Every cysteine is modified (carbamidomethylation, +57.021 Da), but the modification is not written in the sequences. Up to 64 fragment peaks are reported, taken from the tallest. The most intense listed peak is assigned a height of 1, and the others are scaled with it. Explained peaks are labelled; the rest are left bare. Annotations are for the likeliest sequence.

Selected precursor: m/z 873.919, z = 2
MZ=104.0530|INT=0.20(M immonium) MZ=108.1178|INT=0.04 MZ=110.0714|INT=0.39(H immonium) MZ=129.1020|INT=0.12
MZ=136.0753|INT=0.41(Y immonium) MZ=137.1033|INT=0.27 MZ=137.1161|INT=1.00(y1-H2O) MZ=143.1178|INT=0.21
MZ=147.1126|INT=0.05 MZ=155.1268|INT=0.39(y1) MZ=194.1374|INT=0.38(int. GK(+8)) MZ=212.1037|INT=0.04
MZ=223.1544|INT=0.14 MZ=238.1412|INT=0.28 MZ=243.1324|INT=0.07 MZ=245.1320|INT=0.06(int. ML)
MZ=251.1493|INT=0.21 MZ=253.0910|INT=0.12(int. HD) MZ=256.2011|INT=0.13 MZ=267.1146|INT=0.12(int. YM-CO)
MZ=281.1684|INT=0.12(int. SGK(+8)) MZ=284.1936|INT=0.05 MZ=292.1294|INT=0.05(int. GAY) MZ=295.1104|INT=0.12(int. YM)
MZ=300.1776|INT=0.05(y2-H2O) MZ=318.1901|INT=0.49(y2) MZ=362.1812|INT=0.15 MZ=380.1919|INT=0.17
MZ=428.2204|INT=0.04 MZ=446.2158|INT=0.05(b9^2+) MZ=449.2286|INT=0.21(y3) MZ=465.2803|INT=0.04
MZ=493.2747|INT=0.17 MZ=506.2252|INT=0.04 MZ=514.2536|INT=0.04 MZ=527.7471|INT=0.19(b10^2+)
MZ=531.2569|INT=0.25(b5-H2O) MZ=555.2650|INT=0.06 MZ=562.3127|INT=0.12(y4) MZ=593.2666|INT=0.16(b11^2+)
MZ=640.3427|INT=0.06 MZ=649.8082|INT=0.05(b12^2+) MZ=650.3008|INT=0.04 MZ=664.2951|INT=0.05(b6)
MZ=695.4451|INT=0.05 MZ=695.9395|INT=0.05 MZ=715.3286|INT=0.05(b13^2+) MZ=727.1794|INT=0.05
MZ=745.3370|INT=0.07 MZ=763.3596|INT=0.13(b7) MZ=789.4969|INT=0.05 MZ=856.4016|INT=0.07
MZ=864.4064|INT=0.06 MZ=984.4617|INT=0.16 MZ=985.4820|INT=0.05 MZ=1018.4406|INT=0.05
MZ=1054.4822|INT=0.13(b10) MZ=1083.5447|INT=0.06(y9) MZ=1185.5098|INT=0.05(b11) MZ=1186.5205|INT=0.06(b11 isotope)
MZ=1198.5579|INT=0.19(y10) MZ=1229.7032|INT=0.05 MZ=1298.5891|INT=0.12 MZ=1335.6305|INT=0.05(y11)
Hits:
1. MSGK(+8)HDVGAYMLMYK(+8) (almost certain)
PTMs: a heavy SILAC label on K4 and a heavy SILAC label on K15 | Elemental formula: C64[13C]12H119N15[15N]4O21S3 | Explained intensity: 64% | Backbone bonds with an ion: 10 of 14 | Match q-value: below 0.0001 | Protein: DNA-dependent protein kinase catalytic subunit (PRKDC, P78527) | Residues: 3846-3860 | Taxon: Homo sapiens | Residues whose order the peaks leave open: M1-K4, G8-A9

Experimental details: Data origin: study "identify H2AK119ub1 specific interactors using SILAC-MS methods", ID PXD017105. Species of origin: Homo sapiens. The sample: strain: HEK293T; material: nuclear extract pull-down; extract: mononucleosome pull-down, in-gel digest; bait: H2AK119ub1 mononucleosome and unmodified H2A mononucleosome mixed. Protein digestion was performed with trypsin. For these measurements the instrument was Q Exactive and fragmentation was done by HCD.